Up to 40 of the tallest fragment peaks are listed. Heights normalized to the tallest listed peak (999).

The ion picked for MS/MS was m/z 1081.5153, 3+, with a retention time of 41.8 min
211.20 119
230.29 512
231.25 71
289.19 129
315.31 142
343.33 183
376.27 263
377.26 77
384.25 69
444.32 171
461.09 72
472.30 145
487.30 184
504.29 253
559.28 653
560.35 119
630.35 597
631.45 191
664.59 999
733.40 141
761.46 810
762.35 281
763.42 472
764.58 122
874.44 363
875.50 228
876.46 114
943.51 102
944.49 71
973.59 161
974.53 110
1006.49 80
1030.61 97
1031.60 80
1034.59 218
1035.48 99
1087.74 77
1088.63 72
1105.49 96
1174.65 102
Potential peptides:
* (tmt)-ITDAMIC(cam)AGGSGASSC(cam)QGDSGGPLVC(cam)QK(tmt) (confidence 99%)
Calculated mass: 3241.5241 Da | Mass error: -0.0 ppm | Explained intensity: 80% | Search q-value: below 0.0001 | From protein: Chymopasin (Ctrl, Q9ER05) | Protein positions: 195-222 | Stretches of unproven order: M5-I6, A8-D19, P23-L24
Labelled peaks:
211.20 119 unknown
230.29 512 unknown
231.25 71 unknown
289.19 129 unknown
315.31 142 a1
343.33 183 b1
376.27 263 y1
377.26 77 y1 iso1
384.25 69 unknown
444.32 171 b2
461.09 72 unknown
472.30 145 unknown
487.30 184 y2-NH3 or y6++
504.29 253 y2
559.28 653 b3
560.35 119 b3 iso1
630.35 597 b4
631.45 191 b4 iso1
664.59 999 y3
733.40 141 a5
761.46 810 b14++ or b5
762.35 281 unknown
763.42 472 y4
764.58 122 y4 iso1
874.44 363 b6
875.50 228 b6 iso1
876.46 114 unknown
943.51 102 unknown
944.49 71 unknown
973.59 161 y6
974.53 110 y6 iso1
1006.49 80 a7
1030.61 97 y7
1031.60 80 y7 iso1
1034.59 218 b7
1035.48 99 b7 iso1
1087.74 77 y8
1088.63 72 unknown
1105.49 96 b8 or y21++
1174.65 102 y9

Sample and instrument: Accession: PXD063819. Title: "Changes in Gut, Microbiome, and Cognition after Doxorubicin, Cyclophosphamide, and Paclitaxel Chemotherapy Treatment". The sample analysed here came from Mus musculus. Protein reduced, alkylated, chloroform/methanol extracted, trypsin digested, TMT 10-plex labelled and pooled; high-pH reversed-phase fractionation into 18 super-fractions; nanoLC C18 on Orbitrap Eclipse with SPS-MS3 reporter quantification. The proteins were cleaved with trypsin. For these measurements the instrument was Orbitrap Eclipse. The fragment scans are low resolution (about ±0.5 m/z).